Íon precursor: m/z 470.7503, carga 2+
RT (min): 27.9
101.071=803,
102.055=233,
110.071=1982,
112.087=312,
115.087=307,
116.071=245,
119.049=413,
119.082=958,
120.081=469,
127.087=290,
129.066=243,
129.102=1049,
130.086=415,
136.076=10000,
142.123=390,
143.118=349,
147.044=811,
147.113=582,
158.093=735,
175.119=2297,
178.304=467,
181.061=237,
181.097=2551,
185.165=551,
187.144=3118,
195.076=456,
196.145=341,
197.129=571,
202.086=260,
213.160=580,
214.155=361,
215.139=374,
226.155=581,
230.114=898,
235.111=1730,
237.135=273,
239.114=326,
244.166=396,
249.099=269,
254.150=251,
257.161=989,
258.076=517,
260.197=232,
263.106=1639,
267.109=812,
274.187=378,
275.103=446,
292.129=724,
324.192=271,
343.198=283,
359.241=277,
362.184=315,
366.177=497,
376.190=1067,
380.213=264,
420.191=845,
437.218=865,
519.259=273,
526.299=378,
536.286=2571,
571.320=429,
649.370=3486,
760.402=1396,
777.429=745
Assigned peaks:
m/z 101.071: imm(Q)
m/z 112.087: imm(R-17)
m/z 136.076: imm(Y)
m/z 158.093: y1-17
m/z 175.119: y1
m/z 185.165: int IV-28
m/z 213.160: int IV
m/z 235.111: int VM(diox)-28
m/z 257.161: y2-17
m/z 263.106: int VM(diox)
m/z 274.187: y2
m/z 275.103: b2-17
m/z 292.129: b2
m/z 376.190: int IVM(diox)
m/z 420.191: y3-17
m/z 437.218: y3
m/z 519.259: y4-17
m/z 536.286: y4
m/z 649.370: y5
m/z 760.402: y6-17
m/z 777.429: y6
What it could be: {"YQIVM(diox)VR": 0.90}
Modifications: dioxidation on M5
Monoisotopic mass: 939.4848 Da
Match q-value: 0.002
Source protein: Phosphoglycerate mutase (O3P69_017993, A0AAW0TIS7)
Order not shown by the fragments: none

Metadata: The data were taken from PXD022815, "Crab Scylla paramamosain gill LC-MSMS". The sample under study is from Scylla paramamosain. Enzyme: trypsin. The fragmentation method was HCD, and the measurements were made on Orbitrap Fusion Lumos.